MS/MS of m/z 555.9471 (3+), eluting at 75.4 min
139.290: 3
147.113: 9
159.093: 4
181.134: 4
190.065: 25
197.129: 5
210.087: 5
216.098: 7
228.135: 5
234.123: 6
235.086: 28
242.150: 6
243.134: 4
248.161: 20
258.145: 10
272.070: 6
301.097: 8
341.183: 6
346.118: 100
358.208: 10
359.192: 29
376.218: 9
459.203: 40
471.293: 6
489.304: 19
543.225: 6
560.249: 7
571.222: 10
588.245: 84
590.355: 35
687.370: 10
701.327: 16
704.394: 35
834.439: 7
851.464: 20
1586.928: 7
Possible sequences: {"(+57.02)-C(+57.02)QLEINFNTLQTK": "medium"}
Observed mass: 1664.819 Da
Assigned peaks: 147.113 y1; 248.161 y2; 376.218 y3; 489.304 y4; 590.355 y5; 704.394 y6; 851.464 y7; 346.118 b2; 459.203 b3; 588.245 b4; 701.327 b5; 358.208 y3-H2O; 359.192 y3-NH3; 471.293 y4-H2O; 687.370 y6-NH3; 834.439 y7-NH3; 571.222 b4-NH3; 190.065 a1; 560.249 a4; 216.098 internal NT; 228.135 internal IN; 242.150 internal QL; 243.134 internal LE

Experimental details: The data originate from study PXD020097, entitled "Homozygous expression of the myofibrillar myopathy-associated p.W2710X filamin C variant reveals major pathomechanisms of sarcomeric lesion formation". Sampled organism(s): Mus musculus. Proteins were cut into peptides with trypsin. MS instrument: Q Exactive.